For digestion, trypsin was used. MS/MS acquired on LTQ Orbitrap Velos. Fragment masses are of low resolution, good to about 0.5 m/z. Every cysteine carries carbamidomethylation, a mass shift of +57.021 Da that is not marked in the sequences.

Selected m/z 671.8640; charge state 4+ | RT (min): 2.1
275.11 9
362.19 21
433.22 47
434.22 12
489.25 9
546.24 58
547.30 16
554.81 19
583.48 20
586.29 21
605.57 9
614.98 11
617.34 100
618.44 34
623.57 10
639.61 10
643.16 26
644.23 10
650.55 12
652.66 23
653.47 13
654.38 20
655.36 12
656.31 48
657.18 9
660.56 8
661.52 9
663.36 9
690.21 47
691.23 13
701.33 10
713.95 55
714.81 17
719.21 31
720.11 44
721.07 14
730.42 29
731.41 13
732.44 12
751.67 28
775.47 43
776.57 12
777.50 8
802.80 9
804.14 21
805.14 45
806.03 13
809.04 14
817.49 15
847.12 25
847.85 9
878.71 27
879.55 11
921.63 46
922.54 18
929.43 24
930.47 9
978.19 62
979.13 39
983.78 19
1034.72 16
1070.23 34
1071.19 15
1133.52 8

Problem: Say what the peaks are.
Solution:
275.11,y3+
362.19,y4+
433.22,y5+
546.24,y6+
617.34,y7+
730.42,y8+
554.81,y11++
583.48,y12++
720.11,y14++
805.14,y16++
878.71,y17++
586.29,y17+++
983.78,y19++
656.31,y19+++
929.43,b8+
1133.52,b10+
921.63,b16++
978.19,b17++
1034.72,b18++
1070.23,b19++
701.33,b6-H2O+
434.22,y5+ isotope
547.30,y6+ isotope
618.44,y7+ isotope
731.41,y8+ isotope
930.47,b8+ isotope

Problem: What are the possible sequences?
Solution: FLETDIPLFGICLGHQLLALASGAK
Est. probability: 0.98

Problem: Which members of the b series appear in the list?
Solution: b8, b10, b16, b17, b18 and b19.

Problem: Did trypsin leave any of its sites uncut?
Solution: No.

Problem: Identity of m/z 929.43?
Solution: The peak at m/z 929.43 is the ion b8+, which here means the first 8 residues (FLETDIPL), charge 1+.

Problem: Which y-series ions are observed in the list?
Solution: y3, y4, y5, y6, y7, y8, y11, y12, y14, y16, y17 and y19.